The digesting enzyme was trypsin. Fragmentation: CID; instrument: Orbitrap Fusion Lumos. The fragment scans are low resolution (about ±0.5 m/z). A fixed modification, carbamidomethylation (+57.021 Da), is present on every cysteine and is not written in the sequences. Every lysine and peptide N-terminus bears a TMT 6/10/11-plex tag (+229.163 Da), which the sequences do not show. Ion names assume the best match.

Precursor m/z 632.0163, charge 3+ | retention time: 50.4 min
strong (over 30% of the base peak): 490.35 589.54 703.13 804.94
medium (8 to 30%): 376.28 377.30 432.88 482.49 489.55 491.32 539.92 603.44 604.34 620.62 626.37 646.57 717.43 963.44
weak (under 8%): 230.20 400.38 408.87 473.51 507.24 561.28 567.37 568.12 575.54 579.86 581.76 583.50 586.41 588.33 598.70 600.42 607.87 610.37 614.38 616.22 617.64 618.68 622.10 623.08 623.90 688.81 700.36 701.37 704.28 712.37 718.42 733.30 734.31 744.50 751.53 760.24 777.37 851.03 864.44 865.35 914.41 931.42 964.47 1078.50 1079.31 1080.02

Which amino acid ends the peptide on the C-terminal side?
That is lysine (K).

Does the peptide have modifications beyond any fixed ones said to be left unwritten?
None to report.

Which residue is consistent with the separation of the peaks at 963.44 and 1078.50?
The peaks are 115.06 apart, matching aspartate (D) with residue mass 115.03.

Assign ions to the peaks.
| m/z | ion |
|---|---|
| 376.28 | y1+ |
| 432.88 | b6++ |
| 482.49 | b7++ |
| 490.35 | y2+ |
| 491.32 | y2+ isotope |
| 539.92 | b8++ |
| 586.41 | y3-NH3+ |
| 589.54 | b9++ |
| 603.44 | y3+ |
| 626.37 | precursor-H2O+++ |
| 646.57 | b10++ |
| 703.13 | b11++ |
| 717.43 | y4+ |
| 718.42 | y4+ isotope |
| 733.30 | b5+ |
| 734.31 | b5+ isotope |
| 864.44 | b6+ |
| 865.35 | b6+ isotope |
| 963.44 | b7+ |
| 964.47 | b7+ isotope |
| 1078.50 | b8+ |
| 1079.31 | b8+ isotope |

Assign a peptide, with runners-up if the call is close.
TTTEAMVDVNINK
Confidence in the match: 0.99

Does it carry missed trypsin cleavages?
Missed cleavages: none.

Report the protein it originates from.
3-hydroxy-3-methylglutaryl-coenzyme A reductase (Hmgcr, Q01237), residues 722 to 734.

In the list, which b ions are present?
b5, b6, b7, b8, b9, b10 and b11.